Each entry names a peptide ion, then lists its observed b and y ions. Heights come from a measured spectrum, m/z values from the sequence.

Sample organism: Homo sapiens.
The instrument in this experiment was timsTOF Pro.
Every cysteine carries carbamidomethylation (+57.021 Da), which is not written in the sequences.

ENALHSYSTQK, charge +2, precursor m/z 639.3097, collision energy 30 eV
244.093; 991 = b2
376.219; 859 = y3
428.214; 396 = b4
463.251; 735 = y4
565.273; 759 = b5
626.314; 487 = y5
652.305; 759 = b6
713.346; 999 = y6
815.368; 776 = b7
850.405; 660 = y7
963.489; 636 = y8
1003.448; 355 = b9
1034.526; 479 = y9
1131.506; 322 = b10

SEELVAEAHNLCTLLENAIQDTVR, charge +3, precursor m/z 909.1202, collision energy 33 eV
375.235; 621 = y3
758.357; 571 = b7
784.375; 705 = b14 2+
905.438; 999 = b16 2+
916.485; 495 = y8
1045.527; 529 = y9
1134.076; 789 = y20 2+
1190.618; 831 = y21 2+

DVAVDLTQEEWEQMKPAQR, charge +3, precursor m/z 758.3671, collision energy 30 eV
303.178; 647 = y2
714.367; 408 = b7
716.338; 429 = y11 2+
842.425; 324 = b8
950.443; 999 = b16 2+
1029.999; 907 = y17 2+

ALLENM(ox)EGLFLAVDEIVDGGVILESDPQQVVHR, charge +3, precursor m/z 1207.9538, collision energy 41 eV
411.246; 826 = y3
688.333; 536 = b6
817.376; 963 = b7
863.485; 999 = y7
987.482; 581 = b9
1103.061; 690 = y20 2+

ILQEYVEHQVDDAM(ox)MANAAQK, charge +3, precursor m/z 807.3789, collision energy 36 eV
227.175; 387 = b2
275.171; 391 = y2
355.234; 494 = b3
417.246; 320 = y4
440.704; 336 = y8 2+
484.277; 36 = b4
531.289; 316 = y5
533.736; 533 = y10 2+
570.788; 312 = b9 2+
591.250; 573 = y11 2+
602.326; 95 = y6
620.322; 999 = b10 2+
647.340; 237 = b5
733.366; 320 = y7
735.349; 711 = b12 2+
746.408; 201 = b6
770.868; 296 = b13 2+
773.343; 336 = y14 2+
837.864; 430 = y15 2+
844.385; 328 = b14 2+
880.402; 190 = y8
887.398; 249 = y16 2+
945.424; 225 = b16 2+
951.439; 395 = y9
968.930; 320 = y17 2+
1033.451; 395 = y18 2+
1037.964; 336 = b18 2+
1066.466; 379 = y10
1097.481; 387 = y19 2+
1140.568; 430 = b9
1181.493; 39 = y11
1280.561; 166 = y12

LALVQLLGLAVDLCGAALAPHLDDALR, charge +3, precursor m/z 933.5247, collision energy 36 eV
298.213; 570 = b3
359.240; 542 = y3
397.281; 645 = b4
468.749; 467 = y8 2+
474.267; 405 = y4
504.267; 594 = y9 2+
525.340; 203 = b5
589.294; 344 = y5
596.328; 377 = y11 2+
638.424; 679 = b6
702.378; 283 = y6
740.372; 344 = y14 2+
751.508; 457 = b7
796.914; 349 = y15 2+
808.529; 410 = b8
839.437; 420 = y7
854.428; 391 = y16 2+
903.962; 688 = y17 2+
921.613; 476 = b9
936.490; 306 = y8
939.481; 429 = y18 2+
992.650; 250 = b10
996.023; 118 = y19 2+
1007.527; 278 = y9
1024.533; 999 = y20 2+
1081.075; 438 = y21 2+
1091.719; 189 = b11
1120.611; 311 = y10
1137.617; 368 = y22 2+
1201.647; 424 = y23 2+

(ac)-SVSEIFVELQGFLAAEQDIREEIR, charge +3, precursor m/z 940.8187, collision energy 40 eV
229.118; 433 = b2
316.150; 296 = b3
408.240; 400 = y6 2+
445.193; 999 = b4
558.277; 437 = b5
594.304; 387 = y9 2+
665.341; 512 = y11 2+
705.345; 666 = b6
721.884; 408 = y12 2+
804.414; 395 = b7
815.473; 316 = y6
823.928; 741 = y14 2+
887.958; 312 = y15 2+
933.456; 246 = b8
944.500; 237 = y16 2+
1009.021; 475 = y17 2+
1058.555; 250 = y18 2+
1058.559; 366 = y8
1132.089; 429 = y19 2+
1188.632; 362 = y20 2+
1253.153; 200 = y21 2+
1258.639; 154 = y10

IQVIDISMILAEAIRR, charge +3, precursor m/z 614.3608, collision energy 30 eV
242.150; 547 = b2
341.218; 836 = b3
580.334; 999 = y10 2+
636.876; 932 = y11 2+
694.390; 692 = y12 2+
715.421; 298 = y6
750.932; 903 = y13 2+
800.466; 788 = y14 2+
864.495; 999 = y15 2+
900.486; 451 = b8
1013.570; 240 = b9

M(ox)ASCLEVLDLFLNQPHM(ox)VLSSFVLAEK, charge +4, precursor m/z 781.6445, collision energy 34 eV
347.193; 772 = y3
460.277; 758 = y4
466.142; 617 = b4
559.345; 439 = y5
579.227; 758 = b5
708.269; 999 = b6
737.392; 361 = y13 2+
793.445; 418 = y7
801.421; 638 = y14 2+
807.338; 957 = b7
858.443; 531 = y15 2+
880.477; 411 = y8
914.985; 574 = y16 2+
920.422; 305 = b8
988.519; 843 = y17 2+
993.562; 460 = y9
1035.448; 340 = b9
1045.061; 177 = y18 2+
1092.630; 369 = y10
1102.575; 680 = y19 2+
1159.117; 432 = y20 2+

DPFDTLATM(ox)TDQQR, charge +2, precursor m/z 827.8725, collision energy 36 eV
360.155; 526 = b3
475.182; 455 = b4
546.263; 687 = y4
576.230; 508 = b5
689.314; 999 = b6
760.351; 678 = b7
794.346; 705 = y6
895.394; 589 = y7
966.431; 428 = y8
1079.515; 874 = y9
1180.563; 107 = y10

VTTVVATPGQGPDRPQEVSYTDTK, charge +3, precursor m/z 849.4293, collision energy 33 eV
248.160; 656 = y2
302.171; 999 = b3
363.187; 463 = y3
401.239; 788 = b4
500.308; 235 = b5
571.345; 132 = b6
672.393; 199 = b7
714.330; 488 = y6
796.881; 493 = y14 2+
813.399; 427 = y7
937.948; 554 = y17 2+
954.525; 78 = b10
988.471; 602 = y18 2+
1023.990; 903 = y19 2+
1073.524; 939 = y20 2+
1123.058; 500 = y21 2+
1173.582; 620 = y22 2+
1224.106; 403 = y23 2+